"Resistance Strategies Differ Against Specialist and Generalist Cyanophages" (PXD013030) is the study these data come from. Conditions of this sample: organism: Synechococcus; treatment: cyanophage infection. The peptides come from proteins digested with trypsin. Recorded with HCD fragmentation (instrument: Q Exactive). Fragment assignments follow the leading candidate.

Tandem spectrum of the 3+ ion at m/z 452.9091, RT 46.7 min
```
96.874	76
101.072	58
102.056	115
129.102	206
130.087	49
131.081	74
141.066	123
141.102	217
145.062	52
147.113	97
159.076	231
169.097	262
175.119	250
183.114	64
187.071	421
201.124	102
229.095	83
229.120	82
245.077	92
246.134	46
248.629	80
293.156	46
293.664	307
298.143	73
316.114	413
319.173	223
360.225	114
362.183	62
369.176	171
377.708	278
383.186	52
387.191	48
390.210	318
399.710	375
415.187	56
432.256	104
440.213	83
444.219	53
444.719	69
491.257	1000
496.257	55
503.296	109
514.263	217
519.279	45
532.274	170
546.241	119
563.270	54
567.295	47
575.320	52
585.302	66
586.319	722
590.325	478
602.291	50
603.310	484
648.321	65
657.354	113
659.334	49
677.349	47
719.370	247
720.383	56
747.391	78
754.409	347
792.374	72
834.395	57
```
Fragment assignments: 102.056 immonium E, 129.102 y1-H2O+, 130.087 y1-NH3+, 147.113 y1+, 201.124 y2-NH3+, 293.156 b7-H2O++, 293.664 y6++, 360.225 y4+, 369.176 internal APEA, 377.708 y8++, 440.213 internal PEAAA, 514.263 b6-H2O+, 532.274 b6+, 585.302 b7-H2O+, 586.319 y6+, 603.310 b7+, 657.354 y7+, 754.409 y8+
Assignment: KSAGSTAPAPEAAAK
Assignment confidence: 90%
PTMs: none; Formula: C57H97N17O21; Precursor error: +0.7 ppm; Bonds covered: 6 of 14; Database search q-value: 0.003; Neutral mass: 1355.705 Da; Peptide ends: one end was not made by the enzyme